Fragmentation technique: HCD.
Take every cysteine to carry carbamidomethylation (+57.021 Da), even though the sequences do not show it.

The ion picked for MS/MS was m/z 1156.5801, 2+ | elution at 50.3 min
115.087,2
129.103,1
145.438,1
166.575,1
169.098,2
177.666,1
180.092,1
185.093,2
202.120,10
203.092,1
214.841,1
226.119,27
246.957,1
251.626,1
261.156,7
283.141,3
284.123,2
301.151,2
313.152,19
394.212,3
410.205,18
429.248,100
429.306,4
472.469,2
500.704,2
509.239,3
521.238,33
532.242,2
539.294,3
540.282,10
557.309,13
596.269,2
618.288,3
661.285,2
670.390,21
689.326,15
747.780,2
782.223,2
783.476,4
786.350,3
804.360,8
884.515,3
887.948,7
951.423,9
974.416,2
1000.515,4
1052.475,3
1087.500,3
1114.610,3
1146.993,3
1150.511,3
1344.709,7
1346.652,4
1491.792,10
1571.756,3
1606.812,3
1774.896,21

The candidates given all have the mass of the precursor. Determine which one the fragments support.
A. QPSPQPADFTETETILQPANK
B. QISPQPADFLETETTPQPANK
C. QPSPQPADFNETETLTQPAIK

The answer is QPSPQPADFTETETILQPANK, option A. For the b and y ions, the match counts are 16 for A, 3 for B and 9 for C.

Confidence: high, 99%
Peak labels: y2 at 261.156 | y4 at 429.248 | y5 at 557.309 | y6 at 670.390 | y7 at 783.476 | y8 at 884.515 | y10 at 1114.610 | y12 at 1344.709 | y13 at 1491.792 | y14 at 1606.812 | y16 at 1774.896 | y16^2+ at 887.948 | y18^2+ at 1000.515 | b2 at 226.119 | b3 at 313.152 | b4 at 410.205 | y1-H2O at 129.103 | y5-NH3 at 540.282 | b5-NH3 at 521.238 | b6-NH3 at 618.288 | b7-NH3 at 689.326 | b8-NH3 at 804.360 | b9-NH3 at 951.423 | b10-NH3 at 1052.475 | PA internal at 169.098 | PS internal at 185.093 | PAN internal at 283.141 | PAD internal at 284.123 | PQPA internal at 394.212 | PQPAD internal at 509.239 | PADFT internal at 532.242 | PADFTE internal at 661.285